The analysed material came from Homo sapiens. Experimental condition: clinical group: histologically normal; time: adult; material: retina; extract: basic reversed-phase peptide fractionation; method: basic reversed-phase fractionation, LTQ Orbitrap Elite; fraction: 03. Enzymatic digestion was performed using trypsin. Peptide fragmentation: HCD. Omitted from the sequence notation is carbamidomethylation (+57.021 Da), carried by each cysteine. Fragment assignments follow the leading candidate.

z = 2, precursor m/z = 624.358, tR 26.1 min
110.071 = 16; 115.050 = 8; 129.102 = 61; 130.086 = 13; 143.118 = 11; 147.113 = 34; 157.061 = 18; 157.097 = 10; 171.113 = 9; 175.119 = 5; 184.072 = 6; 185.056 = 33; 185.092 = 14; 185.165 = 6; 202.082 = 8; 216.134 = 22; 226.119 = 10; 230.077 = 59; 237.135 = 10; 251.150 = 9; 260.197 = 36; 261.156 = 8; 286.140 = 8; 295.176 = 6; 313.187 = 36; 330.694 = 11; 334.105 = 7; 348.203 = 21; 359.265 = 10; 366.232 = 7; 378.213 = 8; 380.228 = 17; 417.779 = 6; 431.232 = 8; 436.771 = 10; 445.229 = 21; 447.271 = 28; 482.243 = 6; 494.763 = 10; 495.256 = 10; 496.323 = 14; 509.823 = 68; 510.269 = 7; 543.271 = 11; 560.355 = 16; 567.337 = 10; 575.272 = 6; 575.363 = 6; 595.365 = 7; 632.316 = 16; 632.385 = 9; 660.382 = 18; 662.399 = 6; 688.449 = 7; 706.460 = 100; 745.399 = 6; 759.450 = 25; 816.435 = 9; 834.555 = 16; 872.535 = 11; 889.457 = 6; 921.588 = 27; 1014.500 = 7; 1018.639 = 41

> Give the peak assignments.
H immonium (110.07) | y1-H2O (129.10) | y1-NH3 (130.09) | y1 (147.11) | internal PS-CO (157.10) | internal PS (185.09) | a2 (202.08) | internal SK (216.13) | b2 (230.08) | internal HV (237.14) | internal LH (251.15) | y2 (260.20) | internal PSK-H2O (295.18) | internal PSK (313.19) | internal PLH (348.20) | y3 (359.27) | y7²⁺ (417.78) | b8²⁺ (445.23) | internal PLHV (447.27) | b9²⁺ (494.76) | y4 (496.32) | y9²⁺ (509.82) | internal PLHVI (560.36) | y10²⁺ (567.34) | internal PSKPLH (660.38) | y6 (706.46) | y7 (834.56) | b8 (889.46) | y8 (921.59) | y9 (1018.64)

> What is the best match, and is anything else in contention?
NN[+0.9840]PSKPLHVIK
ID confidence: 95%
Other candidates: -

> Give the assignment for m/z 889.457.
m/z 889.457 is labelled b8, which refers to the first 8 residues (NNPSKPLH), charge 1+.

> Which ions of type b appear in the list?
b2, b8 and b9.

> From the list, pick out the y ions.
y1, y2, y3, y4, y6, y7, y8, y9 and y10.

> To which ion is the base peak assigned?
The m/z 706.460 peak is y6, meaning the last 6 residues (PLHVIK), charge 1+.